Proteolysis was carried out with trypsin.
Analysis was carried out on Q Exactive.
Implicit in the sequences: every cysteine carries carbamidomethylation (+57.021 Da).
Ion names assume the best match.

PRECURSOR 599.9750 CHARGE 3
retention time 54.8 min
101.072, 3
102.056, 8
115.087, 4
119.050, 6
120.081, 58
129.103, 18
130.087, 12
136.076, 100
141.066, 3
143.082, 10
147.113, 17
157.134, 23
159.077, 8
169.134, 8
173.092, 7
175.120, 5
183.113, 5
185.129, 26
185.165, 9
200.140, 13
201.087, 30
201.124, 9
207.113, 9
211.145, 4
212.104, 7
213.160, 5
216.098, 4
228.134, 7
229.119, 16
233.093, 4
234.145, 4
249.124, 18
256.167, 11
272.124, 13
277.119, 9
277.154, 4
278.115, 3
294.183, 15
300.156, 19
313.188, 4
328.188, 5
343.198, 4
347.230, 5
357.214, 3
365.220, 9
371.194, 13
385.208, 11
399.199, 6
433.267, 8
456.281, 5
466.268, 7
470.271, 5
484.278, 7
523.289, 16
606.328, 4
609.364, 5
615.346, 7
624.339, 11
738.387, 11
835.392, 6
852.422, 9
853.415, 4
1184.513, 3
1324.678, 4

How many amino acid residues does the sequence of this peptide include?
Its length is 17 residues.

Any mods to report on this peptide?
No modification to report.

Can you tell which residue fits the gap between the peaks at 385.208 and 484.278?
Measured gap 99.070 versus residue mass 99.068: a match to valine (V).

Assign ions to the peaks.
147.11 y1 +K | 294.18 y2 +F | 365.22 y3 +A | 183.11 y3++ | 466.27 y4 +T | 523.29 y5 +G | 624.34 y6 +T | 738.39 y7 +N | 852.42 y8 +N | 185.13 b2 +LA | 256.17 b3 +A | 385.21 b4 +E | 484.28 b5 +V | 129.10 y1-H2O | 130.09 y1-NH3 | 277.15 y2-NH3 | 606.33 y6-H2O | 835.39 y8-NH3 | 157.13 a2 | 357.21 a4 | 456.28 a5 | 115.09 int AA-CO | 141.07 int TG-H2O | 143.08 int AA | 159.08 int TG | 173.09 int TA | 185.17 int VI-CO | 201.09 int AE | 201.12 int EV-CO | 213.16 int VI | 216.10 int NT | 229.12 int EV | 272.12 int AAE | 278.12 int YN | 300.16 int AEV | 328.19 int VID | 371.19 int AAEV | 102.06 Imm-E | 120.08 Imm-F | 136.08 Imm-Y

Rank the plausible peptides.
LAAEVIDAYNNTGTAFK
Probability correct: 99%